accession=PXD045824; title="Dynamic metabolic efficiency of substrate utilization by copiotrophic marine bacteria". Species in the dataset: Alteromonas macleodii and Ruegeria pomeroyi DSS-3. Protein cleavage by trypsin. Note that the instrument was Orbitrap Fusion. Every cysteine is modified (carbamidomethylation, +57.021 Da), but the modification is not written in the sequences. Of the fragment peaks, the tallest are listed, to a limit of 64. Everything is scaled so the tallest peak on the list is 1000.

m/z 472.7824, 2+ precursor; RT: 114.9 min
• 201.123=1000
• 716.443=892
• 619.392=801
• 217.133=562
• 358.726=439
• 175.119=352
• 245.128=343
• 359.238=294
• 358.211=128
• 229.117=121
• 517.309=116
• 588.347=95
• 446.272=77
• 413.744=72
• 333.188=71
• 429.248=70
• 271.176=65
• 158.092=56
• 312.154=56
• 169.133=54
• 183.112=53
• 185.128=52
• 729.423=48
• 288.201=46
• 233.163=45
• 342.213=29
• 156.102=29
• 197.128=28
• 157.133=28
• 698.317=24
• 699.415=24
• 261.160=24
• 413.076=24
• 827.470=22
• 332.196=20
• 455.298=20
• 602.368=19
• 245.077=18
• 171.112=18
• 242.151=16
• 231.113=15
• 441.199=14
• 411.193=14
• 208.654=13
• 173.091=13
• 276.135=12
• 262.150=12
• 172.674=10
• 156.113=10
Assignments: 157.133 internal LA-CO; 158.092 y1-NH3; 175.119 y1; 185.128 internal LA; 201.123 a2; 217.133 internal PF-CO; 229.117 b2; 233.163 internal FL-CO; 245.128 internal PF; 261.160 internal FL; 271.176 y2-NH3; 288.201 y2; 332.196 internal FLA; 342.213 y3-NH3; 358.211 internal LPF; 358.726 y6(2+); 359.238 y3; 429.248 internal PFLA; 455.298 y4-NH3; 602.368 y5-NH3; 619.392 y5; 699.415 y6-NH3; 716.443 y6
Proposed sequence: DLPFLALR [99%]
Mods: none
Calculated monoisotopic mass: 943.5491 Da
Precursor error: +1.2 ppm
Intensity explained: 85%
Bonds covered: 5 of 7
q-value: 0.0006
Species: Ruegeria pomeroyi
Neutral mass: 943.550 Da
Order taken from the database: D1-L2, F4-L5